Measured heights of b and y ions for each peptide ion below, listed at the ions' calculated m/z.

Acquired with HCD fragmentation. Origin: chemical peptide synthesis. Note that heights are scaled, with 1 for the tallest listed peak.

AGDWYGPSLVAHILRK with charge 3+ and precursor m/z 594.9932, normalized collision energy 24
	129.07,0.020 b2
	244.09,0.080 b3
	430.17,0.080 b4
	567.36,0.150 y10^2+
	593.24,0.110 b5
	595.87,1.000 y11^2+
	650.26,0.020 b6
	666.44,0.020 y5
	677.40,0.820 y12^2+
	737.48,0.020 y6
	770.44,0.190 y13^2+
	827.96,0.080 y14^2+
	856.47,0.050 y15^2+

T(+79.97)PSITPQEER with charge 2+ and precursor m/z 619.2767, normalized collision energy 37
	175.12,0.150 y1
	279.07,0.050 b2
	304.16,0.220 y2
	329.66,0.130 y5^2+
	380.19,0.030 y6^2+
	433.20,0.040 y3
	528.77,0.030 y9^2+
	658.32,1.000 y5
	759.36,0.800 y6
	872.45,0.510 y7
	959.48,0.220 y8
	1056.53,0.150 y9

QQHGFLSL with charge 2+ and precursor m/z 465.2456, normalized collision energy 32
	110.07,0.110 imm(H)
	132.10,0.690 y1
	219.13,1.000 y2
	257.12,0.040 b2
	299.64,0.060 b5^2+
	332.22,0.020 y3
	356.18,0.030 b6^2+
	394.18,0.110 b3
	451.20,0.090 b4
	598.27,0.430 b5
	711.36,0.270 b6
	798.39,0.070 b7

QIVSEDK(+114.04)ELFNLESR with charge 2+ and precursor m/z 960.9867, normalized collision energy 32
	175.12,0.150 y1
	242.15,0.600 b2
	262.15,0.490 y2
	341.22,0.230 b3
	391.19,0.380 y3
	428.25,0.030 b4
	504.28,0.310 y4
	522.25,0.030 b8^2+
	618.32,0.750 y5
	625.33,0.090 y9^2+
	672.32,0.040 b6
	682.84,0.080 y10^2+
	747.37,0.090 y11^2+
	765.39,1.000 y6
	790.88,0.160 y12^2+
	840.42,0.130 y13^2+
	878.47,0.840 y7
	1007.52,0.930 y8
	1043.50,0.030 b8
	1249.65,0.640 y9
	1364.68,0.610 y10
	1493.72,0.240 y11
	1580.76,0.920 y12
	1679.82,0.480 y13

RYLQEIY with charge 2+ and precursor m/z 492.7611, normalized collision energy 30
	182.08,0.490 y1
	281.16,0.080 b4^2+
	295.17,0.060 y2
	320.17,0.030 b2
	345.68,0.040 b5^2+
	433.26,0.150 b3
	561.31,0.210 b4
	690.36,1.000 b5
	803.44,0.260 b6

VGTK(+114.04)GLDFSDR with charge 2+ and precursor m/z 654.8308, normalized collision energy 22
	175.12,0.110 y1
	258.14,0.030 b3
	290.15,0.030 y2
	377.18,0.150 y3
	500.28,0.420 b4
	524.25,0.330 y4
	526.26,0.410 y8^2+
	557.30,0.050 b5
	567.77,0.340 b10^2+
	576.79,0.780 y9^2+
	605.30,0.640 y10^2+
	639.27,0.400 y5
	670.39,0.200 b6
	752.36,0.170 y6
	785.42,0.190 b7
	809.38,1.000 y7
	932.48,0.100 b8
	1051.52,0.130 y8
	1134.54,0.100 b10

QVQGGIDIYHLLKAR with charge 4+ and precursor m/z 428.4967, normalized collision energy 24
	228.13,0.030 b2
	246.16,0.010 y2
	338.55,0.040 y8^3+
	356.19,0.020 b3
	369.24,0.080 y6^2+
	374.25,0.020 y3
	376.89,0.140 y9^3+
	413.21,0.020 b4
	414.58,0.050 y10^3+
	433.59,0.020 y11^3+
	450.77,0.340 y7^2+
	452.60,0.110 y12^3+
	470.24,0.170 b5
	487.34,0.030 y4
	489.28,0.110 b13^3+
	495.28,0.040 y13^3+
	507.32,0.240 y8^2+
	564.83,1.000 y9^2+
	583.32,0.020 b6
	600.42,0.050 y5
	621.37,0.040 y10^2+
	649.88,0.020 y11^2+
	678.39,0.060 y12^2+
	698.35,0.030 b7
	737.48,0.030 y6

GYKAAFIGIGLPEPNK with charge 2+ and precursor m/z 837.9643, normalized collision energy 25
	147.11,0.020 y1
	261.16,0.010 y2
	349.19,0.100 b3
	358.21,0.510 y3
	420.22,0.370 b4
	487.25,0.020 y4
	491.26,0.370 b5
	584.30,0.620 y5
	638.33,0.350 b6
	697.39,0.100 y6
	727.92,0.330 y14^2+
	751.41,0.650 b7
	754.41,0.510 y7
	808.44,0.130 b8
	867.49,0.160 y8
	921.52,0.370 b9
	924.51,1.000 y9
	978.54,0.120 b10
	1037.60,0.410 y10
	1091.62,0.370 b11
	1184.67,0.460 y11
	1255.70,0.370 y12
	1317.72,0.220 b13
	1326.74,0.370 y13